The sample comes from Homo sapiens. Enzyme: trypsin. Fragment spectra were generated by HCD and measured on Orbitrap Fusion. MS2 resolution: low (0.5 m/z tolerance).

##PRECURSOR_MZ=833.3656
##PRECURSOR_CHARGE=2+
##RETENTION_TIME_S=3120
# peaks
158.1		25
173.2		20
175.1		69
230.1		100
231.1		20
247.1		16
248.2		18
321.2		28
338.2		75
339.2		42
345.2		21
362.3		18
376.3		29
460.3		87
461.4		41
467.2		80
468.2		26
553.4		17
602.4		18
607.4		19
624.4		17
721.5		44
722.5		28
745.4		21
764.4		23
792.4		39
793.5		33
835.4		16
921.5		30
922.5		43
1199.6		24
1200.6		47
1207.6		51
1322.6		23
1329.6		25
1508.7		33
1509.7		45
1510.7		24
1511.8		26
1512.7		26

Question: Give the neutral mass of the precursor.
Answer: The m/z less the proton mass (1.00728), all multiplied by 2, is 1664.717 Da.

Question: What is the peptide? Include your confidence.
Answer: (tmt)-DDFNAEYDEYR [very high, 99%]

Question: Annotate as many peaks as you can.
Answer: 158.1: y1-NH3 | 175.1: y1 | 321.2: y2-NH3 | 338.2: y2 | 345.2: b1 | 460.3: b2 | 467.2: y3 | 468.2: y3 M+1 | 607.4: b3 | 721.5: b4 | 745.4: y5 | 764.4: a5 | 792.4: b5 | 921.5: b6 | 1199.6: b8

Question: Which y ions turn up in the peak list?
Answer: y1, y2, y3 and y5.

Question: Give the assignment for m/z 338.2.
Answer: At m/z 338.2: y2, corresponding to the last 2 residues (YR), charge 1+.